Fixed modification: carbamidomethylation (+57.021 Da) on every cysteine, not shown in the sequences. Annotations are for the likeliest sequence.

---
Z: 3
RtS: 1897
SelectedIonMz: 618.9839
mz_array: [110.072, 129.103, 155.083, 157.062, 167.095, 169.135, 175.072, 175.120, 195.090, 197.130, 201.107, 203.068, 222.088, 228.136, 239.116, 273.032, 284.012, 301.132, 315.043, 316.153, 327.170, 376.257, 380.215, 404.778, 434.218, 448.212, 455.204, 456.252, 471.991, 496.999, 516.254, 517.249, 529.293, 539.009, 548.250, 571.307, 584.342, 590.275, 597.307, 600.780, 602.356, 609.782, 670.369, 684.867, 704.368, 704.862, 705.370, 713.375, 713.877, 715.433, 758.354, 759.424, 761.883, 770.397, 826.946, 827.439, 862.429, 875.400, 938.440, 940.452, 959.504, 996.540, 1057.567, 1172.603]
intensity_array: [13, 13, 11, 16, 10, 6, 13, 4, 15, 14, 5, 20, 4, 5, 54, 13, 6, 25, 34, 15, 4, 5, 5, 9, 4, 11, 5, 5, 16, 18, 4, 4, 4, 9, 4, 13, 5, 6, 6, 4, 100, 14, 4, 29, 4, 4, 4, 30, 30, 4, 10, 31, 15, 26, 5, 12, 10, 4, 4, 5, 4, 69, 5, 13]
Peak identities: 376.257 y(3) +TKK | 602.356 y(5) +PE | 715.433 y(6) +I | 1057.567 y(9) +NNN | 529.293 y(9)^2 | 1172.603 y(10) +D | 684.867 y(12)^2 +PV | 713.375 y(13)^2 +G | 770.397 y(14)^2 +N | 826.946 y(15)^2 +L | 203.068 b(2) +SD | 316.153 b(3) +L | 129.103 y(1)-H2O | 584.342 y(5)-H2O | 704.368 y(13)-H2O^2 | 704.862 y(13)-NH3^2 | 761.883 y(14)-NH3^2 | 175.072 a(2) | 456.252 int. PETK | 705.370 y(13)-NH3^2 13C | 713.877 y(13)^2 13C
Peptide matches:
  SDLNGPVDNNNIPETKK, high
Precursor mass error: +9.7 ppm
Intensity explained: 40%
Protein match: Amyloid-beta A4 precursor protein-binding family A member 2 (APBA2, Q99767)
Stretches of unproven order: S1-D2, P6-V7, P13-E14, T15-K17

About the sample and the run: The specimen is from Homo sapiens. Digestion of the proteins employed trypsin. Fragmentation type: HCD.